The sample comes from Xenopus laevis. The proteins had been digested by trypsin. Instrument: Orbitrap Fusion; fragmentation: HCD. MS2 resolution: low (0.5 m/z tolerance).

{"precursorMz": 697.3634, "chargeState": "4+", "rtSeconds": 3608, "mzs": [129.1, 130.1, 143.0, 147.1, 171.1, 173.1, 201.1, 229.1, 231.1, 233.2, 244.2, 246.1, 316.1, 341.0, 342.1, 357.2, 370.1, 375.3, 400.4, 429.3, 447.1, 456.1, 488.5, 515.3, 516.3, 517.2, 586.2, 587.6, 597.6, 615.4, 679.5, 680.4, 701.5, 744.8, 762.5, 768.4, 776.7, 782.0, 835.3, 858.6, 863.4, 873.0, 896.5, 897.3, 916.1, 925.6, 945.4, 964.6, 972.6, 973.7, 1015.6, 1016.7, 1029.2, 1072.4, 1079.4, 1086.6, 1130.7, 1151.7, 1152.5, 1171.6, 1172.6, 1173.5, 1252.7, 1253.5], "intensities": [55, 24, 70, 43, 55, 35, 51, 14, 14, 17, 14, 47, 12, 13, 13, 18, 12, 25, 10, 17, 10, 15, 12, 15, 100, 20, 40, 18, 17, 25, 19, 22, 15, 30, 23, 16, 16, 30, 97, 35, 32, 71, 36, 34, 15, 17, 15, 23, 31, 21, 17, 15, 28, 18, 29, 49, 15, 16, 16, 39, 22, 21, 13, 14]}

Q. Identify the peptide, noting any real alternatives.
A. VALSNMNLIDRKPYPEDENLVEVK
Chance of being right: 0.99

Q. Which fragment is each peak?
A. y1 (147.1) | y2 (246.1) | y3 (375.3) | y6 (701.5) | y8 (945.4) | y10 (1171.6) | y10++ (586.2) | y14++ (858.6) | y15++ (916.1) | y16++ (972.6) | y17++ (1029.2) | y19++ (1151.7) | y21+++ (835.3) | y22+++ (873.0) | y23+++ (896.5) | b2 (171.1) | y1-H2O (129.1) | y2-NH3 (229.1) | y3-H2O (357.2) | y10 isotope (1172.6)

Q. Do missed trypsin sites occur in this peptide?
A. The sequence shows 1: after R11.

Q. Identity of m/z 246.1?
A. The annotation at m/z 246.1 is y2, which stands for the last 2 residues (VK), charge 1+.